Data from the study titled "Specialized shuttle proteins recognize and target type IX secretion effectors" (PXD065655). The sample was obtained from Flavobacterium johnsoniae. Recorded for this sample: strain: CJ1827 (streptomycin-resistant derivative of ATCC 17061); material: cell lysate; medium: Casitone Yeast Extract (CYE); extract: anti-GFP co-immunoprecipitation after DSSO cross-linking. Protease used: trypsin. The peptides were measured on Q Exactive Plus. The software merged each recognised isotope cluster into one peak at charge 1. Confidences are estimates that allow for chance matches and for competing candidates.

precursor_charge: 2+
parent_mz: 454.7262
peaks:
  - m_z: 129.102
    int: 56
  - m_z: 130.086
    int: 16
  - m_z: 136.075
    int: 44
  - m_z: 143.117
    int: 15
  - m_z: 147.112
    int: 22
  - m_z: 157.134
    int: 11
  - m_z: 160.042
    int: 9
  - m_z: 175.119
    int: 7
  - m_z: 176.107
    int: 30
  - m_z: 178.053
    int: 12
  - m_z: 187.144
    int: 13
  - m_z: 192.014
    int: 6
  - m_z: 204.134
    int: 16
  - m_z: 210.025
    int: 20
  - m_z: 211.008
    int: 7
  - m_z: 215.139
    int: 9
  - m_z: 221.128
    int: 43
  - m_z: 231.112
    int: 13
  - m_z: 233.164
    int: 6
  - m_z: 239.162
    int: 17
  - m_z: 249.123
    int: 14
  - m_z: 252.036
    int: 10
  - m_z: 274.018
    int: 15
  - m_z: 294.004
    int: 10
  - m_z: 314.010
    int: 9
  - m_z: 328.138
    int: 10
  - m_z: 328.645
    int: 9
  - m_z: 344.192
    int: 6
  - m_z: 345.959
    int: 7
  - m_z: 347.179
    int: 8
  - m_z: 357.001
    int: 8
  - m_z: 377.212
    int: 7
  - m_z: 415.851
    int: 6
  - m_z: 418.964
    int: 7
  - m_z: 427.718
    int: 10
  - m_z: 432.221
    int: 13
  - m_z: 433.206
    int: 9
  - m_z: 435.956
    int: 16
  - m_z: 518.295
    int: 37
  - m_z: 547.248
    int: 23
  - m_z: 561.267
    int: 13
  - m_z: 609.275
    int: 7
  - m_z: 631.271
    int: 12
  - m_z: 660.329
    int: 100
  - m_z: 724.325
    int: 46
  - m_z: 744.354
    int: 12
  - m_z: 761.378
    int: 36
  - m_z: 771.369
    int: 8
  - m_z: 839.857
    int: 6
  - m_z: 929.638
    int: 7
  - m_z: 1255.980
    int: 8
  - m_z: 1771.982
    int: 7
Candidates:
  FTLNND[+57.0215]K (70%)
Observed mass: 907.438 Da
Ion assignments: y1 = 147.112 | y3 = 433.206 | y4 = 547.248 | y5 = 660.329 | y6 = 761.378 | b2 = 249.123 | y1-H2O = 129.102 | y1-NH3 = 130.086 | y6-NH3 = 744.354 | b2-H2O = 231.112 | b3-H2O = 344.192 | a2 = 221.128